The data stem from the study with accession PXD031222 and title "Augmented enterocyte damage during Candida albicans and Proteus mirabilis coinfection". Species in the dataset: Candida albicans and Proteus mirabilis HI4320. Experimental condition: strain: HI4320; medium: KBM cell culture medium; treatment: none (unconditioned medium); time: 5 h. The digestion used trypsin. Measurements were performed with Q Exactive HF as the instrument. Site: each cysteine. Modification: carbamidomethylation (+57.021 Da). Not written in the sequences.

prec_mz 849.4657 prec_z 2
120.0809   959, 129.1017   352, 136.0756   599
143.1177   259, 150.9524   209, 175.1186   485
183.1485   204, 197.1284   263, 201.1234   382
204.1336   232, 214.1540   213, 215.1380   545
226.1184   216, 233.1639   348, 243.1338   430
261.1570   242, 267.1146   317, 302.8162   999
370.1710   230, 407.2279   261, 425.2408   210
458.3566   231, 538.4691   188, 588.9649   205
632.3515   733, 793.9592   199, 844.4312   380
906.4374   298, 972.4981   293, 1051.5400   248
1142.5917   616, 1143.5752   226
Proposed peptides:
- ELLSIGIQPDALICR (prob. 90%)
Mods: only the fixed ones | Molecular formula: C74H128N20O23S | Explained intensity: 32% | Cleavages seen: 6 of 14 | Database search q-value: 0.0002 | Taxon: Proteus mirabilis | Measured neutral mass: 1696.917 Da | Residues the ladder does not order: E1-L2, L3-I5, G6-I7, P9-D10, A11-C14
Matched peaks:
- 175.12: y1
- 215.14: a2
- 243.13: b2
- 425.24: b4-H2O
- 632.35: y5
- 844.43: y7
- 972.50: y8
- 1142.59: y10